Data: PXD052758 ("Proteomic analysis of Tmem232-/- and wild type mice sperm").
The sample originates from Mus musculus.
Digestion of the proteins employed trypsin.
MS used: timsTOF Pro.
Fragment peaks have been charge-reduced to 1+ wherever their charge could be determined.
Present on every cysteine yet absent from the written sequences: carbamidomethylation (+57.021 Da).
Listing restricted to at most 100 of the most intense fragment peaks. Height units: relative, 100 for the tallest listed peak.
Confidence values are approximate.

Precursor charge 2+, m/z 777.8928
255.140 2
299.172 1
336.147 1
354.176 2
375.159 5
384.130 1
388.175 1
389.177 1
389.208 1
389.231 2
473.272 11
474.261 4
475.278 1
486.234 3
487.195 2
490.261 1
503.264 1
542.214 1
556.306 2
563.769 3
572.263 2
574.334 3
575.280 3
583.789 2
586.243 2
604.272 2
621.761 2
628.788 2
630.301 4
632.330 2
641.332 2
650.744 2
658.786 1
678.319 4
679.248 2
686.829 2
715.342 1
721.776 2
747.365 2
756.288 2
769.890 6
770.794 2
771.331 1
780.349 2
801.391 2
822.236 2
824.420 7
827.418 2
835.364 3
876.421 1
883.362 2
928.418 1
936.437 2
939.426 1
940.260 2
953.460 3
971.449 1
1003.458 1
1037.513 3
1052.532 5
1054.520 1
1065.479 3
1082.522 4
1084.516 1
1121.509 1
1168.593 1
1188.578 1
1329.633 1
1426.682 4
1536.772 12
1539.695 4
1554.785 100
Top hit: KPYNVESYTPQTK
Confidence: 99%
PTMs: none | Formula: C70H107N17O23 | Precursor mass error: -1.0 ppm | Share of listed intensity explained: 57% | Bonds covered: 7 of 12 | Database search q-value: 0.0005 | From protein: Complement component C8 beta chain (C8b, Q8BH35) | Residues: 211-223 | Species: Mus musculus | Residues whose order the peaks leave open: S7-T9, P10-K13
Identified fragments:
mz,ion
473.272,y4
486.234,b4-NH3
503.264,b4
556.306,y5-H2O
575.280,y10-NH3²⁺
583.789,y10²⁺
801.391,b7-NH3
824.420,y7
936.437,y8-NH3
953.460,y8
1052.532,y9
1054.520,a9
1065.479,b9-NH3
1082.522,b9
1329.633,y11
1426.682,y12
1554.785,parent